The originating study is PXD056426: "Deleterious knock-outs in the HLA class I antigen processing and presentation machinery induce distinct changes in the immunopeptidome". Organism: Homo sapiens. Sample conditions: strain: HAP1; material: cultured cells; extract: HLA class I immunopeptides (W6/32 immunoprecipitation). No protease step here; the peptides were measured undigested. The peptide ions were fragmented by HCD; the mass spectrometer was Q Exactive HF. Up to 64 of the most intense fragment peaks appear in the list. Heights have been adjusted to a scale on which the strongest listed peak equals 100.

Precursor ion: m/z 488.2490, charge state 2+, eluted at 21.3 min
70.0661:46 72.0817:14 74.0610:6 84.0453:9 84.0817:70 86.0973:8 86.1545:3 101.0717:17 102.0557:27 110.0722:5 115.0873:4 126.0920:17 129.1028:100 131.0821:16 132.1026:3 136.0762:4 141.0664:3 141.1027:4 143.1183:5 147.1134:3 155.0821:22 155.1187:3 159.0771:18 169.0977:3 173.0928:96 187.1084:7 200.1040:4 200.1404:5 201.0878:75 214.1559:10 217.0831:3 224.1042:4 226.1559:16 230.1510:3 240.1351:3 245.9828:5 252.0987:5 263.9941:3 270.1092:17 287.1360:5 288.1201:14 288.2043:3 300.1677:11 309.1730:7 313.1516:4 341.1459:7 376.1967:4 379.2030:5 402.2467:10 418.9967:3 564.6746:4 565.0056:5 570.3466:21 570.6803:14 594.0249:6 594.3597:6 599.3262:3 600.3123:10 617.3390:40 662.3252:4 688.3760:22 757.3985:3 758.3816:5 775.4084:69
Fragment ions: {"132.1026": "y1 +L", "288.2043": "y2 +R", "402.2467": "y3 +N", "617.3390": "y5 +QS", "309.1730": "y5++", "688.3760": "y6 +A", "775.4084": "y7 +S", "201.0878": "b2 +AE", "288.1201": "b3 +S", "599.3262": "y5-H2O", "600.3123": "y5-NH3", "300.1677": "y5-H2O++", "757.3985": "y7-H2O", "758.3816": "y7-NH3", "379.2030": "y7-H2O++", "270.1092": "b3-H2O", "341.1459": "b4-H2O", "173.0928": "a2", "131.0821": "internal-SA-CO", "141.0664": "internal-SA-H2O", "159.0771": "internal-SA", "200.1040": "internal-AQ", "217.0831": "internal-ES", "287.1360": "internal-SAQ", "84.0453": "imm(E-H2O)", "86.0973": "imm(L/I)", "101.0717": "imm(Q)", "102.0557": "imm(E)"}
Likeliest peptide: AESAQSNRL
Probability: 99%
Could also be: -
Monoisotopic mass: 974.4781 Da
Error: +5.5 ppm
Backbone bonds with an ion: 6 of 8
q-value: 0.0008
Precursor neutral mass: 974.483 Da
Order taken from the database: A1-E2, Q5-S6